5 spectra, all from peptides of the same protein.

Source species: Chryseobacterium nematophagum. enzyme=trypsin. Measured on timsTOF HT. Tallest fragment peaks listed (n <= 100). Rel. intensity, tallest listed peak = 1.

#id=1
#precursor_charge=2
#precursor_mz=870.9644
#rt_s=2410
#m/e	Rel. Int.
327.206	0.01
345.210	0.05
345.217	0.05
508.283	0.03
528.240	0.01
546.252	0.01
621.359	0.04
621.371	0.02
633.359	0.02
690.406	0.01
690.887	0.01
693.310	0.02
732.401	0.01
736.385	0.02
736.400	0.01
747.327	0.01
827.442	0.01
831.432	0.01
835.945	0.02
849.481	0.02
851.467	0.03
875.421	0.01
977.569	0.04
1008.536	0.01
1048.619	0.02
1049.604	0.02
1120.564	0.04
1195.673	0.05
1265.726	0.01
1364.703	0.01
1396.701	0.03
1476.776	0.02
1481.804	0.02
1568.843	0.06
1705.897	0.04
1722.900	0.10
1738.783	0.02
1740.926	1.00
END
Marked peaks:
* 1740.926 = p
* 1568.843 = y14
* 1195.673 = y10
* 345.210 = y3
* 977.569 = y8
* 621.359 = y5
* 1120.564 = b11
* 508.283 = y4
* 1396.701 = b13
* 693.310 = b7
* 849.481 = y7
* 736.385 = y6
* 1481.804 = y13
* 1048.619 = y9
* 546.252 = b6
* 875.421 = b9-NH3
* 732.401 = y13-H2O++
* 690.887 = y12++
* 327.206 = y3-H2O
* 528.240 = b6-H2O
* 747.327 = b8-NH3
Match: ATSTNAFAKLDIYPTK
Est. probability: 99%

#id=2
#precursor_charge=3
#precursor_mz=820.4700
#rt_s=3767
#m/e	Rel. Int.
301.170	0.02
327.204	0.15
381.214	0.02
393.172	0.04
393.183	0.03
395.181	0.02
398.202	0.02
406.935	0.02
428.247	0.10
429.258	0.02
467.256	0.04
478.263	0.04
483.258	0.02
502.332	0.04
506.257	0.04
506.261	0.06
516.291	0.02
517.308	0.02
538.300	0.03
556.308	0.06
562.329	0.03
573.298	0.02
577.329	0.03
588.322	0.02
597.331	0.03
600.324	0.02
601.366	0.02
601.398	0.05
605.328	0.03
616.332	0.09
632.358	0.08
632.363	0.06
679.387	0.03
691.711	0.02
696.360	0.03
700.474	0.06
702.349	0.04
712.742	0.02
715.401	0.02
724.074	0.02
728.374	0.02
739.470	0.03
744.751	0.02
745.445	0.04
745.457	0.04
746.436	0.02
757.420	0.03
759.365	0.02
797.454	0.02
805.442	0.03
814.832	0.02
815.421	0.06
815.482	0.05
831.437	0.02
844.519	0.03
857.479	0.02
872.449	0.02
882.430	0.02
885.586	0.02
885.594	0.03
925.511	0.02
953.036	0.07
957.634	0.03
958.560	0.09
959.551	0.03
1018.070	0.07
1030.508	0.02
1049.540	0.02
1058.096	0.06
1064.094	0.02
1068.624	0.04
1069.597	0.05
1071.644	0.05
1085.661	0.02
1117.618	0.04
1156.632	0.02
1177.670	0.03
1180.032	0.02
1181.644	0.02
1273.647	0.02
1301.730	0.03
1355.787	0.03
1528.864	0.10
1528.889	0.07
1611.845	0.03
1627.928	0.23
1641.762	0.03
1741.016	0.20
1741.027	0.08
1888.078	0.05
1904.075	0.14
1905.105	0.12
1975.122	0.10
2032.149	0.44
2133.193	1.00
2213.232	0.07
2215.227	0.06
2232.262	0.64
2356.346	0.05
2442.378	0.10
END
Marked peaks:
* 2133.193 = y20
* 2232.262 = y21
* 2032.149 = y19
* 1627.928 = y15
* 327.204 = b3
* 1904.075 = y17
* 1528.864 = y14
* 428.247 = b4
* 1975.122 = y18
* 1741.027 = y16
* 700.474 = y6
* 1058.096 = y20-H2O++
* 556.308 = b6
* 815.421 = b8-NH3
* 2215.227 = y21-NH3
* 601.398 = y5
* 502.332 = y4
* 702.349 = b7-NH3
* 467.256 = b5-H2O
* 1068.624 = y10-NH3
* 1301.730 = y12
* 538.300 = b6-H2O
* 885.586 = y8
* 1085.661 = y10
* 744.751 = y21+++
Match: NLVTGAYLVNITDEAGKVVLNKK
Est. probability: 99%
Probably co-isolated: SIQSVTVVNSSGGGILNVLALTAEK, charge 3, m/z 819.79; its peaks: b6 616.332, y6 632.358, b7 715.401, y7 745.445, y9 958.560, y10 1071.644, y14 1355.787

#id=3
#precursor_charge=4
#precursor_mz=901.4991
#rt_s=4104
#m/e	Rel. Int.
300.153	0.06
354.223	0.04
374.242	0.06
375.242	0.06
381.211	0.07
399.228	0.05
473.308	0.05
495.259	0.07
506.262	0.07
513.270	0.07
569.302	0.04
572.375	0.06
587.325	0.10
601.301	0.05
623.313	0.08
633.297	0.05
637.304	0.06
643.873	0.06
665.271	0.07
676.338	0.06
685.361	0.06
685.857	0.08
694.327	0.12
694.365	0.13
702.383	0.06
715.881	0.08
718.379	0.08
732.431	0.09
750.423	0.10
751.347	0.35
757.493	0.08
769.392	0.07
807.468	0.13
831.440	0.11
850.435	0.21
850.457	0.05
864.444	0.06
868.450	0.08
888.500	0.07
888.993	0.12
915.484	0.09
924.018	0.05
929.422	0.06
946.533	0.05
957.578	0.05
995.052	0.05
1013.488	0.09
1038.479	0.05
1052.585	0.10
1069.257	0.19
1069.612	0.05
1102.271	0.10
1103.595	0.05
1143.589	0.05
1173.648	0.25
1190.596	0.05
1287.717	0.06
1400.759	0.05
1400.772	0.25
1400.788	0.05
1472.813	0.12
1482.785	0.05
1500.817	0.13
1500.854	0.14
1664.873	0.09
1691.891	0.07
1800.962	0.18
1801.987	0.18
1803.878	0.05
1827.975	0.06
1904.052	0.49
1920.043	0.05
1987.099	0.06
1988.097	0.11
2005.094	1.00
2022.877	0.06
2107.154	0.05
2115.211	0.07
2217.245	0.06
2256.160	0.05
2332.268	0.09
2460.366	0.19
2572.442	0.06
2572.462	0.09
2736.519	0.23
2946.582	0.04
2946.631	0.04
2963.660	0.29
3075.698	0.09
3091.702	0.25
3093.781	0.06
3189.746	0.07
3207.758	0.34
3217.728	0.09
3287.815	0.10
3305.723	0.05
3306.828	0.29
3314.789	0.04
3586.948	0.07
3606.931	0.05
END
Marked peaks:
* 2005.094 = y19
* 1904.052 = y18
* 1400.772 = y13
* 1173.648 = y11
* 850.435 = b8-H2O
* 1801.987 = p++
* 1472.813 = y27-H2O++
* 1988.097 = y19-NH3
* 1052.585 = b19++
* 750.423 = b13++
* 587.325 = y11++
* 2572.462 = y24
* 1013.488 = b9-H2O
* 757.493 = y7
* 685.857 = b12-NH3++ isotope
* 623.313 = b6-H2O
* 868.450 = b8
* 888.500 = y16++
* 381.211 = b4-H2O
* 513.270 = b5
* 495.259 = b5-H2O
* 769.392 = b7
* 685.361 = b12-NH3++
* 300.153 = b3
* 2217.245 = y21
* 1827.975 = b17
* 643.873 = y12++
* 572.375 = y5
* 374.242 = y3
* 1987.099 = y19-H2O
* 399.228 = b4
* 957.578 = y9
* 1482.785 = b13-NH3
* 850.457 = b15++
* 924.018 = y17++
* 473.308 = y4
Match: EGIVNQQVYLKNLVTGAYLVNITDEAGKVVLNK
Est. probability: 99%

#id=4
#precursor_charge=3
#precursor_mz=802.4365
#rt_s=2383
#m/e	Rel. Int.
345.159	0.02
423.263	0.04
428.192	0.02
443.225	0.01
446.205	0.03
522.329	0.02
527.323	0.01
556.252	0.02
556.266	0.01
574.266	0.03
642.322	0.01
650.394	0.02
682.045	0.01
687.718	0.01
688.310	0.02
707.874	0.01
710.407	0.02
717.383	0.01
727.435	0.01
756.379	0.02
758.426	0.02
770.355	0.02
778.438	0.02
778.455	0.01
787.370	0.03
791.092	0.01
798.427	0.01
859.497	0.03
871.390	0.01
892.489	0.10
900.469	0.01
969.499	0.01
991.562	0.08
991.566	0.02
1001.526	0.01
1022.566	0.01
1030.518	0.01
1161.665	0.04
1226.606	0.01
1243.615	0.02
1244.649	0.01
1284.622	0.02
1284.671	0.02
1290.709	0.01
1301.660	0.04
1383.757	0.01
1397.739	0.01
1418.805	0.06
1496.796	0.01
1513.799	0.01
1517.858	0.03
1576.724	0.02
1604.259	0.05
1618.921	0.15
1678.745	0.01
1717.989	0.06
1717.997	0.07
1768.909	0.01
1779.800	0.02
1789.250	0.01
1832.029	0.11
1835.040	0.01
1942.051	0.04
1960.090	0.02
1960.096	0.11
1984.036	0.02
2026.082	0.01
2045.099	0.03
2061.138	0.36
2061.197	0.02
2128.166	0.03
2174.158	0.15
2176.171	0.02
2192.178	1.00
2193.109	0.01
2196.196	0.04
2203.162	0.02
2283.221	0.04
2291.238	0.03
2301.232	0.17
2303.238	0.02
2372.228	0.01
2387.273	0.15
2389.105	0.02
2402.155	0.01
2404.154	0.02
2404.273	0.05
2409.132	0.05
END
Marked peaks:
* 2192.178 = y19
* 2061.138 = y18
* 1618.921 = y14
* 2174.158 = y19-H2O
* 1832.029 = y16
* 892.489 = y7
* 991.562 = y8
* 1418.805 = y12
* 1717.989 = y15
* 423.263 = y3
* 1301.660 = b12
* 1161.665 = y10
* 574.266 = b5
* 446.205 = b4
* 787.370 = b7
* 1517.858 = y13
* 2291.238 = y20
* 859.497 = y15++
* 556.252 = b5-H2O
* 688.310 = b6
* 778.438 = y6
* 770.355 = b7-NH3
* 522.329 = y4
* 345.159 = b3
* 650.394 = y5
* 428.192 = b4-H2O
* 1960.090 = y17
* 1284.622 = b12-NH3
* 687.718 = y18+++
* 1513.799 = b14
* 1496.796 = b14-NH3
* 443.225 = internal TQNV
* 871.390 = b8-NH3
* 1290.709 = y11
* 1022.566 = y18-NH3++
* 642.322 = b12-H2O++
* 707.874 = b13++
Match: NVMTQNVTVKEGIVNQQVYLK
Est. probability: 99%

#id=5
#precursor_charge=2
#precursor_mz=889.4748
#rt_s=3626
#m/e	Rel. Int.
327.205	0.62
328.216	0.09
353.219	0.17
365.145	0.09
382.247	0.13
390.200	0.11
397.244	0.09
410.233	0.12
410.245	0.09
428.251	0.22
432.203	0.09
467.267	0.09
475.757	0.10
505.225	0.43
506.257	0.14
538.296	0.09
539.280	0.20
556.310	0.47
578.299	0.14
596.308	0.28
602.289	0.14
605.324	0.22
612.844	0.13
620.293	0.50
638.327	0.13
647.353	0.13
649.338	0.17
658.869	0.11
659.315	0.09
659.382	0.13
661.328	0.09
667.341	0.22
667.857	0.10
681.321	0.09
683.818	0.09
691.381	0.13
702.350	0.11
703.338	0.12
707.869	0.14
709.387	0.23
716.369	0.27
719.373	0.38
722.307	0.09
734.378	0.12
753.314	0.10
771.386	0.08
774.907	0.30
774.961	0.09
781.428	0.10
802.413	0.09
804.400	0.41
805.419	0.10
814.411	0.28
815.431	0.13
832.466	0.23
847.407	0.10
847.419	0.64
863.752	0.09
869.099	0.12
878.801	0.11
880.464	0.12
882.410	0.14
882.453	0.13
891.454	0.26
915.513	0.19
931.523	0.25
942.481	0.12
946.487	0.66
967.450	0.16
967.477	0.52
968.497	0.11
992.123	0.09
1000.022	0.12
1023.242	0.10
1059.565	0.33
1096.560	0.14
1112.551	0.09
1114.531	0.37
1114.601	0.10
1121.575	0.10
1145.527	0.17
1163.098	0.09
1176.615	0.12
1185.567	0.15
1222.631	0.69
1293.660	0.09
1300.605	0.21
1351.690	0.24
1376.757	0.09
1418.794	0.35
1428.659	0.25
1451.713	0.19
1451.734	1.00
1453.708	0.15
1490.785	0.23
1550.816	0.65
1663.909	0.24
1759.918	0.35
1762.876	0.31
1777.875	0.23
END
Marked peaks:
* 1451.734 = y14
* 1222.631 = y11
* 946.487 = y9
* 1550.816 = y15
* 847.419 = y8
* 327.205 = b3
* 620.293 = y6
* 556.310 = b6
* 719.373 = b7
* 1059.565 = y10
* 931.523 = b9
* 1663.909 = y16
* 832.466 = b8
* 667.341 = y13-NH3++
* 428.251 = b4
* 539.280 = b6-NH3
* 602.289 = y6-H2O
* 691.381 = a7
* 638.327 = y12-H2O++
* 815.431 = b8-NH3
* 880.464 = p-H2O++
* 702.350 = b7-NH3
* 538.296 = b6-H2O
* 467.267 = b5-H2O
* 1293.660 = y12
* 410.245 = b4-H2O
Match: NLVTGAYLVNITDEAGK
Est. probability: 99%

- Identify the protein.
  T9SS C-terminal target domain-containing protein (D1632_00030, A0A3M7LGI3).

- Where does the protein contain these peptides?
  ATSTNAFAKLDIYPTK (295-310), NVMTQNVTVKEGIVNQQVYLK (340-360), EGIVNQQVYLKNLVTGAYLVNITDEAGKVVLNK (350-382), NLVTGAYLVNITDEAGK (361-377), NLVTGAYLVNITDEAGKVVLNKK (361-383).

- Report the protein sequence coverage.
  In residues: 60 of 388, or 15%.